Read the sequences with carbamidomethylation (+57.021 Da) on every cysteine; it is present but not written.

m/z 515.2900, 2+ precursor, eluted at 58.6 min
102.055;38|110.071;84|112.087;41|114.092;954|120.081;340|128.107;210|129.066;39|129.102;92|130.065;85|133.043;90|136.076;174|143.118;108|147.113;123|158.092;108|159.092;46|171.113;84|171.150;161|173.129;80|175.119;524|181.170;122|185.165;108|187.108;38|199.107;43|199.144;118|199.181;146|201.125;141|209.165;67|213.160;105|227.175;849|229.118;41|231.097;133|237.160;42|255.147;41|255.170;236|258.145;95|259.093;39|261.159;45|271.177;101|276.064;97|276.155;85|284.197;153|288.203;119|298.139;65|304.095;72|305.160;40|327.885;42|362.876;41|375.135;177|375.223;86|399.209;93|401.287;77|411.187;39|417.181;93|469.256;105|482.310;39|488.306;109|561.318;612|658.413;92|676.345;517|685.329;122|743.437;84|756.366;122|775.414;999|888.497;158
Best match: (+42.01)-VLVDCILR
Match confidence: 0.99
Alternatives: none in contention
Monoisotopic mass: 1028.5689 Da
Matched intensity: 58%
Source protein: Tektin-4 (TEKT4, Q8WW24)
Residues: 268-275
Measured neutral mass: 1028.565 Da
Residues whose order the peaks leave open: none
Peak annotations: [(175.119, "y1"), (288.203, "y2"), (401.287, "y3"), (561.318, "y4"), (676.345, "y5"), (775.414, "y6"), (888.497, "y7"), (255.170, "b2"), (158.092, "y1-NH3"), (271.177, "y2-NH3"), (237.160, "b2-H2O"), (114.092, "a1"), (227.175, "a2"), (185.165, "internal LV-CO"), (213.160, "internal LV"), (276.064, "internal DC"), (375.135, "internal VDC"), (112.087, "immonium R-NH3"), (133.043, "immonium C(cam)")]

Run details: The sample was obtained from Homo sapiens. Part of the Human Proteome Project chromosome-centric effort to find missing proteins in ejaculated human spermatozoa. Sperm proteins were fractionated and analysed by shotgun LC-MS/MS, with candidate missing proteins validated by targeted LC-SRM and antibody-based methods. Sample conditions: material: ejaculated spermatozoa. Digested with trypsin. The peptide ions were fragmented by HCD.